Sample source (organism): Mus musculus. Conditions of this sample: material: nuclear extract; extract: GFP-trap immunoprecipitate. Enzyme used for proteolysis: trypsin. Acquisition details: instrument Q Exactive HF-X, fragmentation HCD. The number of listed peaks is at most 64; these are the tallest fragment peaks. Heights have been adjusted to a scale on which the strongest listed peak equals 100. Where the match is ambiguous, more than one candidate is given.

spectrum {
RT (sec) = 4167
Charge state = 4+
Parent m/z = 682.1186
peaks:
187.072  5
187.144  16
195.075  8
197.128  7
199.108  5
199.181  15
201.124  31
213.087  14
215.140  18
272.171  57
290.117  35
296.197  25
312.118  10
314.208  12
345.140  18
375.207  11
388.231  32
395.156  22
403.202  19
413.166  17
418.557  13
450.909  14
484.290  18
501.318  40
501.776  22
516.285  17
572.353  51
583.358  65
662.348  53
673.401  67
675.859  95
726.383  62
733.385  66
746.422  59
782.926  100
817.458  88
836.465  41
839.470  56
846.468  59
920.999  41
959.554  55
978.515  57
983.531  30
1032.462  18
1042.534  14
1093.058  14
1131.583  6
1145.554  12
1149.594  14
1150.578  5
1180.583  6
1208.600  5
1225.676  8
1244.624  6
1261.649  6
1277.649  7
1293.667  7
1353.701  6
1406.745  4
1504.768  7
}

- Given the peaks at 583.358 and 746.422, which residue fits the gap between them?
  The step is 163.064; tyrosine (Y) has residue mass 163.063 and matches it.

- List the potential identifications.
  REVVVYAPLCNKQEIFYTAIVNR
Confidence in the match: very high
Not ruled out: none

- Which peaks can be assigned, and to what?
  817.458: b7, 673.401: y6, 583.358: b5, 746.422: b6, 572.353: y5, 836.465: y7, 501.318: y4, 388.231: y3, 983.531: y8, 484.290: b4
Apparently also in the isolation window: TGMILLAGEITSR [z=2] - 290.117: b3, 403.202: b4, 516.285: b5, 662.348: y6, 733.385: y7, 846.468: y8, 959.554: y9